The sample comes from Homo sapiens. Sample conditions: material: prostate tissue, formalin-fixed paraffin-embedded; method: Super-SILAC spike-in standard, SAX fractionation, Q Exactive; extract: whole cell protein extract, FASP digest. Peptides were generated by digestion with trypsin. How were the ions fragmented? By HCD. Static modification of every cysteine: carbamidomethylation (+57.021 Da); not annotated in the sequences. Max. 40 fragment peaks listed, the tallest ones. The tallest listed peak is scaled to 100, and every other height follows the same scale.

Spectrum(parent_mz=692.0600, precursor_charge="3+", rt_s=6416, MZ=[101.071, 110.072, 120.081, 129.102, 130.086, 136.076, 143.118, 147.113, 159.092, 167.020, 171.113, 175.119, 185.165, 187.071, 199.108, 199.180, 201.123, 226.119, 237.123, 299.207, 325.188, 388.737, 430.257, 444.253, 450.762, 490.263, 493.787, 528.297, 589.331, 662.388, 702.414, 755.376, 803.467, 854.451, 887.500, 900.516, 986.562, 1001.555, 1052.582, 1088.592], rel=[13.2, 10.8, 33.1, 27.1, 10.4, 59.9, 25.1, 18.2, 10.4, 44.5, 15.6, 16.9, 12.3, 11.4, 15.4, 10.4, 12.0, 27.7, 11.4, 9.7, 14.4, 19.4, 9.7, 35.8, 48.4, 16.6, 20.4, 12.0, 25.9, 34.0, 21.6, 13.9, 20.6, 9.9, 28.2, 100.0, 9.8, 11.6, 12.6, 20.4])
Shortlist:
- [+42.0106]-YTKKVPQVSTPTLVEVSR (prob. 99%)
Modified residues: acetylation on the N-terminus; Intensity explained: 66%; Bond coverage: 10 of 17; Protein: Albumin (ALB, P02768); Protein positions: 435-452; Protein's organism: Homo sapiens; Order not fixed by the main ion series: Y1-V5, P6-Q7, E15-S17
Ion assignments: imm(Q) (101.07), imm(Y) (136.08), int TP-CO (171.11), y1 (175.12), int TP (199.11), int PQ (226.12), y4-NH3^2 (237.12), int VPQ (325.19), b7^2 (444.25), y8^2 (450.76), y4 (490.26), b8^2 (493.79), b9-H2O^2 (528.30), y5 (589.33), b5 (662.39), y6 (702.41), y7 (803.47), b7 (887.50), y8 (900.52), b8 (986.56), y9 (1001.56), y10 (1088.59)